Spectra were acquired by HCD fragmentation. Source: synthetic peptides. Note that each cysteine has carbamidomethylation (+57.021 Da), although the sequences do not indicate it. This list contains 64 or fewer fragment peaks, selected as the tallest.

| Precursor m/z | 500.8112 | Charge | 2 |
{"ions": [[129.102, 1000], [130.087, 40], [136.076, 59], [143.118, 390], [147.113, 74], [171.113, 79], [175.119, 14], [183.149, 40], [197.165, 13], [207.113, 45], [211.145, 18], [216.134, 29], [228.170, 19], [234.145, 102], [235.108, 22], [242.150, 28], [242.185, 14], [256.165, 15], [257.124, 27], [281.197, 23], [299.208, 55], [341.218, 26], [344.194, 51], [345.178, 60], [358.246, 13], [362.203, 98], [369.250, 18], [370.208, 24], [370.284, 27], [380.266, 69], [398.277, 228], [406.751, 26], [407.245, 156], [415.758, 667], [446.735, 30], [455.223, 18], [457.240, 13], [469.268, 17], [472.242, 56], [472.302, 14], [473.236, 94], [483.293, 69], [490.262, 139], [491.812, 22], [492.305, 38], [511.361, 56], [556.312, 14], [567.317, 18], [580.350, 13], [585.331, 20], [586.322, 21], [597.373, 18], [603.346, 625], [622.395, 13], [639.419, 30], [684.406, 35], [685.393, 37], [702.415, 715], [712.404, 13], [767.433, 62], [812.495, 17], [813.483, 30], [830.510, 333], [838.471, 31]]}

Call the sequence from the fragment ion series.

The neutral mass calculated from the precursor m/z 500.8112 and charge 2+ is 999.608 Da.

y series, read from the C-terminus, beginning at water plus a proton (19.018):
y1 147.113: +128.095 = K
y2 234.145: +87.032 = S
y3 362.203: +128.058 = Q
y4 490.262: +128.059 = Q
y5 603.346: +113.084 = L/I
y6 702.415: +99.069 = V
y7 830.510: +128.095 = K
MH+ minus the last y ion: 170.11 = a gap that could be A + V, or G + L/I

b series read N-terminus first; origin at a proton (1.007):
b2 171.113: +170.106 = a gap that could be A + V, or G + L/I
b3 299.208: +128.095 = K
b4 398.277: +99.069 = V
b5 511.361: +113.084 = L/I
b6 639.419: +128.058 = Q
From the last b ion to the whole peptide (MH+, less water): 343.19 = unidentified residues

Combined: [170.106]KVLQQSK. These steps give only the mass of each gap. Mass does not tell L from I, so L stands for either.

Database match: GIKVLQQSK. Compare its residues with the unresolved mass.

- GI: calculated 170.106, observed 170.106
Whole peptide: calculated 999.608 Da, measured 999.608.

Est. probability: 99%
Ion assignments: y1 +K 147.113, y2 +S 234.145, y3 +Q 362.203, y4 +Q 490.262, y5 +L 603.346, y6 +V 702.415, y7 +K 830.510, y7++ 415.758, y8++ +I 472.302, b2 +GI 171.113, b3 +K 299.208, b4 +V 398.277, b5 +L 511.361, b6 +Q 639.419, y1-H2O 129.102, y1-NH3 130.087, y2-H2O 216.134, y3-H2O 344.194, y3-NH3 345.178, y4-NH3 473.236, y5-H2O 585.331, y5-NH3 586.322, y6-H2O 684.406, y6-NH3 685.393, y7-H2O 812.495, y7-NH3 813.483, y7-H2O++ 406.751, y7-NH3++ 407.245, b3-H2O 281.197, b4-H2O 380.266, b6-NH3 622.395, a2 143.118, a4 370.284, int KV 228.170, int LQ 242.150, int IK 242.185, int QQ 257.124, int VLQ 341.218, int LQQ 370.208, int LQQS 457.240